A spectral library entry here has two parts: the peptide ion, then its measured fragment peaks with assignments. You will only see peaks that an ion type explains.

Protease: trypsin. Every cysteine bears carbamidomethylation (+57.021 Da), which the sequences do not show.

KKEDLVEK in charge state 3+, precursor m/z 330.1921
86.099 ... 2 "imm(L/I)" | 129.100 ... 2 "b2^2" | 130.085 ... 2 "y1-NH3" | 147.112 ... 2 "y1" | 258.143 ... 9 "y2-H2O" | 276.154 ... 6 "y2" | 373.170 ... 1 "int(KED)" | 375.223 ... 1 "y3" |
483.257 ... 1 "b4-H2O" | 484.237 ... 5 "b4-NH3" | 488.307 ... 5 "y4" | 501.265 ... 2 "b4" | 586.354 ... 1 "a5" | 597.322 ... 6 "b5-NH3" | 614.356 ... 2 "b5" | 685.418 ... 2 "a6" |
713.420 ... 1 "b6" | 843.448 ... 2 "y7-NH3" | 860.469 ... 3 "y7" | 988.564 ... 100 "parent"
Estimated probability: 99%

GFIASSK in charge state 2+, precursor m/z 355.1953
84.082 ... 2 "imm(K-NH3)" | 86.094 ... 6 "imm(L/I)" | 129.101 ... 3 "y1-H2O" | 177.100 ... 36 "a2" | 303.167 ... 4 "y3-H2O" | 318.184 ... 5 "b3" | 321.177 ... 18 "y3" | 374.196 ... 6 "y4-H2O" |
392.211 ... 59 "y4" | 487.291 ... 4 "y5-H2O" | 505.296 ... 100 "y5"
Estimated probability: 90%